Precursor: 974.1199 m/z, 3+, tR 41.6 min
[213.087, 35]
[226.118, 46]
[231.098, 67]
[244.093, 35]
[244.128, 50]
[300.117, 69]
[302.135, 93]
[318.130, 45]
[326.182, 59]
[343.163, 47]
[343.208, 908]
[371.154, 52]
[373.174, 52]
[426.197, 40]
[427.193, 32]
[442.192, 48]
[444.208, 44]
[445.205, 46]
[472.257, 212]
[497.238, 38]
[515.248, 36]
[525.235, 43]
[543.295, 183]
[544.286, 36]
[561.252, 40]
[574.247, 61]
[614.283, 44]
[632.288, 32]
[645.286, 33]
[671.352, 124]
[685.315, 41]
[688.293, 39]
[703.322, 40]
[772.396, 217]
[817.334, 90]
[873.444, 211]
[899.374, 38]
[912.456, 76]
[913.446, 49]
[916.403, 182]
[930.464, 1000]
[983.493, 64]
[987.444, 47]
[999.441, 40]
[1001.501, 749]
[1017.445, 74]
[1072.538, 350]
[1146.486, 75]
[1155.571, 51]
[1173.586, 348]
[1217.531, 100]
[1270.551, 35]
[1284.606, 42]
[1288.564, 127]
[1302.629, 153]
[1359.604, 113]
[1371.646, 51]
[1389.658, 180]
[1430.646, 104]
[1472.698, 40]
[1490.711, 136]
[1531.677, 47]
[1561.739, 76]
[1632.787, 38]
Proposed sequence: SDNKENEVTEAAAATSETAAGTTQAEPAR (very high)
Chemical formula: C116H190N36O52 | Calculated monoisotopic mass: 2919.3330 Da | Precursor mass error: +1.7 ppm | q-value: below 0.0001 | From protein: Small ribosomal subunit protein uS5 (rpsE, A0A4Y4B1K9) | Location: 2-30 | Measured neutral mass: 2919.338 Da | Residues whose order the peaks leave open: S1-K4, P27-R29
Fragment assignments: 213.09 (TE-H2O internal), 226.12 (AAT-H2O internal), 231.10 (TE internal), 244.09 (EN internal), 244.13 (AAT internal), 300.12 (TSE-H2O internal), 302.14 (TEA internal), 318.13 (TSE internal), 326.18 (y3-NH3), 343.16 (NEV internal), 343.21 (y3), 373.17 (TEAA internal), 426.20 (QAEP internal), 427.19 (b4-H2O), 444.21 (NEVT internal), 445.21 (b4), 472.26 (y4), 543.30 (y5), 574.25 (b5), 671.35 (y6), 688.29 (b6), 772.40 (y7), 817.33 (b7), 873.44 (y8), 899.37 (b8-NH3), 912.46 (y9-H2O), 913.45 (y9-NH3), 916.40 (b8), 930.46 (y9), 983.49 (y10-H2O), 987.44 (b20-NH3++), 999.44 (b9-H2O), 1001.50 (y10), 1017.45 (b9), 1072.54 (y11), 1146.49 (b10), 1155.57 (y12-H2O), 1173.59 (y12), 1217.53 (b11), 1270.55 (b12-H2O), 1284.61 (y13-H2O), 1288.56 (b12), 1302.63 (y13), 1359.60 (b13), 1371.65 (y14-H2O), 1389.66 (y14), 1430.65 (b14), 1472.70 (y15-H2O), 1490.71 (y15), 1531.68 (b15), 1561.74 (y16), 1632.79 (y17)

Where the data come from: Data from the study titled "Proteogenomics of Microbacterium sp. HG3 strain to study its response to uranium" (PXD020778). The biological material was derived from Microbacterium sp. Experimental condition: strain: HG3. For digestion, trypsin was used. Note that the instrument was Q Exactive HF.